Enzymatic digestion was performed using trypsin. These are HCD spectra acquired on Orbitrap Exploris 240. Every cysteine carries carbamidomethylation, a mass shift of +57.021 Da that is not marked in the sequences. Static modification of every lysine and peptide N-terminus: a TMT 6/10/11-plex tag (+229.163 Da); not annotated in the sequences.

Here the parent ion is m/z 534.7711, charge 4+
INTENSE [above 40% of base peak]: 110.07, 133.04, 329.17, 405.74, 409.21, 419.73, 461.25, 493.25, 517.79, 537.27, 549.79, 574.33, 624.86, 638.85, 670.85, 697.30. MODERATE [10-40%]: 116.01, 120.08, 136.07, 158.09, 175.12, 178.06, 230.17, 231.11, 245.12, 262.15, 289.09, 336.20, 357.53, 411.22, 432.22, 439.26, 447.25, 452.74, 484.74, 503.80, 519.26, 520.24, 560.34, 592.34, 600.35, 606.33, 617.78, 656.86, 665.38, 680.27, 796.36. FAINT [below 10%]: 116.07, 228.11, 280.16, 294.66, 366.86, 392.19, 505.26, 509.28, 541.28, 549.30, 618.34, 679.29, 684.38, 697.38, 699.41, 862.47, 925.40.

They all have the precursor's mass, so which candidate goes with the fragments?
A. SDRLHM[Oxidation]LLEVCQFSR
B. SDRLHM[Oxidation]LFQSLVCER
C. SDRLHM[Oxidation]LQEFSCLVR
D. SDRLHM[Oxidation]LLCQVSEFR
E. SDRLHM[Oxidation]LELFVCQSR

A fits best.

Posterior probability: 0.99
Ion assignments: 419.73 b5^2; 493.25 b6^2; 697.30 y5; 670.85 b9^2; 133.04 imm. C(cam); 549.79 b7^2; 409.21 y3; 537.27 y4; 110.07 imm. H; 329.17 b6^3; 606.33 b8^2; 262.15 y2; 175.12 y1; 520.24 y4-17; 120.08 imm. F; 411.22 b5-17^2; 245.12 y2-17; 796.36 y6; 289.09 internal-CQ; 680.27 y5-17; 432.22 b2; 158.09 y1-17; 519.26 y4-18; 484.74 b6-17^2; 230.17 intact tag; 280.16 b5^3; 366.86 b7^3; 684.38 b4-17; 541.28 b7-17^2; 925.40 y7; 679.29 y5-18; 392.19 y3-17; 294.66 b3^2